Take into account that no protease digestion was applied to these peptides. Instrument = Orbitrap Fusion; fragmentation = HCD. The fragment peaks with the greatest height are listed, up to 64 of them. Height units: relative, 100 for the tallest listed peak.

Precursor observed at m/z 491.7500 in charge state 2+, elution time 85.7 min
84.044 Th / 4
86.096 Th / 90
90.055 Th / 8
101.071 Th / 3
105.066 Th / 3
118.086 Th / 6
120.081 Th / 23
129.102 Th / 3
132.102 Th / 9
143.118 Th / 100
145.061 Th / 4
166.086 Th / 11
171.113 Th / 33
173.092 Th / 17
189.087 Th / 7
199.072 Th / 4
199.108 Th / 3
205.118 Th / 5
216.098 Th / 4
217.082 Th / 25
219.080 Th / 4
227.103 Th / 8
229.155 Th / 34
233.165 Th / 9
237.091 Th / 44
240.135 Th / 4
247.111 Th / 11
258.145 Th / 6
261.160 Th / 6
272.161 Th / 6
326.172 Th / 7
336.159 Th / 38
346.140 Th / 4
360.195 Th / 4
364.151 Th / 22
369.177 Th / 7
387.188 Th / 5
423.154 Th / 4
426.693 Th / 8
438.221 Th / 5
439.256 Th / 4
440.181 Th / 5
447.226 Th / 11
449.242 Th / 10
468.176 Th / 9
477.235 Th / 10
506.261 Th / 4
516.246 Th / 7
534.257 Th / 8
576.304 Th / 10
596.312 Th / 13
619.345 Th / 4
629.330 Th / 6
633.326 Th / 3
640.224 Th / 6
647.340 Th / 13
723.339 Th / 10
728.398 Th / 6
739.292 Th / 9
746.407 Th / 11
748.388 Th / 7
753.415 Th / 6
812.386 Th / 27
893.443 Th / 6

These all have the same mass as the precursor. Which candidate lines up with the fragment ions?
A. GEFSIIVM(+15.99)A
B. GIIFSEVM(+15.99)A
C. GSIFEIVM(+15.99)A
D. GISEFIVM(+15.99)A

GISEFIVM(+15.99)A (D).

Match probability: 0.99
Peak labels:
84.044,E-18 immonium
86.096,L/I immonium
90.055,y1
120.081,F immonium
143.118,a2
171.113,b2
173.092,y2-64
189.087,internal SE-28
199.072,internal SE-18
217.082,internal SE
219.080,y2-18
233.165,internal FI-28
237.091,y2
240.135,b3-18
247.111,internal VM(+15.99)
258.145,b3
261.160,internal FI
272.161,y3-64
336.159,y3
346.140,internal SEF-18
360.195,internal IVM(+15.99)
364.151,internal SEF
369.177,b4-18
387.188,b4
449.242,y4
477.235,internal ISEF
506.261,a5
516.246,b5-18
534.257,b5
596.312,y5
619.345,a6
629.330,b6-18
647.340,b6
728.398,b7-18
746.407,b7
748.388,y7-64
812.386,y7
893.443,b8